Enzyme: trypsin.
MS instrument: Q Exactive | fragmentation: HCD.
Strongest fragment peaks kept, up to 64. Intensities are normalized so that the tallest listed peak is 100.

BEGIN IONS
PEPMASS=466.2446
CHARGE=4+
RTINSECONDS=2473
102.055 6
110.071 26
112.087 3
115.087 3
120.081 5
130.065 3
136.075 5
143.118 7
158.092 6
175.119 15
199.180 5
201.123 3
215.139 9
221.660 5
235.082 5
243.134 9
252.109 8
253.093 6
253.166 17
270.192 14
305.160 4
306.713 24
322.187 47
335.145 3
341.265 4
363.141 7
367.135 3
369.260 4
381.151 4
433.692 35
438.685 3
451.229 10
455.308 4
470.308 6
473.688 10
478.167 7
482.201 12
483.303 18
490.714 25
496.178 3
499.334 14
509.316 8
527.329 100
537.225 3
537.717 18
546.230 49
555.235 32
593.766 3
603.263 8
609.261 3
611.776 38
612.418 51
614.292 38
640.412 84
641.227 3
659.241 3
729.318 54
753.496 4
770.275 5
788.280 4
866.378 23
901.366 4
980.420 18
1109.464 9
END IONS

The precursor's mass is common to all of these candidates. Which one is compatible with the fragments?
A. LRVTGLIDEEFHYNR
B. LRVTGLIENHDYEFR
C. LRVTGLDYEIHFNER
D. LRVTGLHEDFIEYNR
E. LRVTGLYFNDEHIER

LRVTGLIENHDYEFR (B).

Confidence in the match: 0.99
Matched peaks: 102.055 immonium E, 110.071 immonium H, 112.087 immonium R-NH3, 120.081 immonium F, 136.075 immonium Y, 158.092 y1-NH3, 175.119 y1, 201.123 internal VT, 215.139 internal IE-CO, 243.134 internal IE, 252.109 internal NH, 253.093 internal HD, 253.166 b2-NH3, 270.192 b2, 305.160 y2-NH3, 322.187 y2, 341.265 a3, 363.141 internal ENH-H2O, 367.135 internal NHD, 369.260 b3, 381.151 internal ENH, 433.692 y6^2+, 451.229 y3, 470.308 b4, 482.201 y7-NH3^2+, 490.714 y7^2+, 496.178 internal ENHD, 499.334 a5, 509.316 b5-H2O, 527.329 b5, 546.230 y8-H2O^2+, 555.235 y8^2+, 603.263 y9-NH3^2+, 611.776 y9^2+, 612.418 a6, 614.292 y4, 640.412 b6, 729.318 y5, 753.496 b7, 866.378 y6, 980.420 y7, 1109.464 y8